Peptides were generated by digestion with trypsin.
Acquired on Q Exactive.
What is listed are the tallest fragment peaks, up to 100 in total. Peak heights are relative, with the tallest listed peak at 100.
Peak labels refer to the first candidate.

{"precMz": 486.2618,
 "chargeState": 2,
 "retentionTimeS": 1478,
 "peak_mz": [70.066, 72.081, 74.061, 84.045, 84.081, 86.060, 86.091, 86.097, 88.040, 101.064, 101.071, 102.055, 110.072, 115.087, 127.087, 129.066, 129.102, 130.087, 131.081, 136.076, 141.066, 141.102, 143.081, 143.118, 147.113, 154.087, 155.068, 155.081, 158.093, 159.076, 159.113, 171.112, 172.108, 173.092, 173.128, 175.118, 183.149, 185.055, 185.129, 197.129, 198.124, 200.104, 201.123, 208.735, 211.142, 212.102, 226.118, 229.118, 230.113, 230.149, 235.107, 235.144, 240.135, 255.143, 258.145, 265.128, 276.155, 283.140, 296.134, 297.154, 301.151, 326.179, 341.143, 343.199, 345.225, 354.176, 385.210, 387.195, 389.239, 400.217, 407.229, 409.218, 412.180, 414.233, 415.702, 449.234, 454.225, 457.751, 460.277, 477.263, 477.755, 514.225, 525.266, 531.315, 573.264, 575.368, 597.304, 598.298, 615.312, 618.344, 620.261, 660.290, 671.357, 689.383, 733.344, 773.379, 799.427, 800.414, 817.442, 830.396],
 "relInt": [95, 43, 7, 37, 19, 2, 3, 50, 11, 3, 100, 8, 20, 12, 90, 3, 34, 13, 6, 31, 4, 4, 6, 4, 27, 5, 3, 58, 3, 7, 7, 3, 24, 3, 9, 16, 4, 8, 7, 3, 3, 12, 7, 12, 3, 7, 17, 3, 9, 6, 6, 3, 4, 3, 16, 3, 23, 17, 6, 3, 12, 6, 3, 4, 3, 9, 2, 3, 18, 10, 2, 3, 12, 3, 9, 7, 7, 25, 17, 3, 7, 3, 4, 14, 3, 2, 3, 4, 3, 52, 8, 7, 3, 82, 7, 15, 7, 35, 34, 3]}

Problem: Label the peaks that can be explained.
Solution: 101.071 (imm. Q); 70.066 (imm. P); 127.087 (a2); 689.383 (y7); 155.081 (b2); 618.344 (y6); 86.097 (imm. L/I); 84.045 (imm. E-H2O); 800.414 (y8-NH3); 129.102 (y1-H2O); 817.442 (y8); 147.113 (y1); 457.751 (y9²⁺); 172.108 (int. QA-CO); 276.155 (y2); 84.081 (imm. K-NH3); 389.239 (y3); 226.118 (int. PQ); 283.140 (b3); 460.277 (y4); 258.145 (y2-H2O); 531.315 (y5); 130.087 (y1-NH3); 301.151 (int. ASAA); 200.104 (int. QA); 115.087 (int. AA-CO); 400.217 (y8-H2O²⁺); 230.113 (int. ASA); 354.176 (b4); 102.055 (imm. E); 799.427 (y8-H2O); 449.234 (y9-NH3²⁺); 185.129 (int. AL); 212.102 (int. ASA-H2O); 159.076 (int. AS); 131.081 (int. AS-CO); 143.081 (int. AA); 141.066 (int. AS-H2O); 343.199 (int. SAAL); 265.128 (b3-H2O); 255.143 (a3); 198.124 (int. PQ-CO); 297.154 (int. PQA); 385.210 (int. AALE)

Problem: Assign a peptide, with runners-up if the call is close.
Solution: GPQASAALEK
Conf.: 0.99

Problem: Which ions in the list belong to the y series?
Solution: y1, y2, y3, y4, y5, y6, y7, y8 and y9.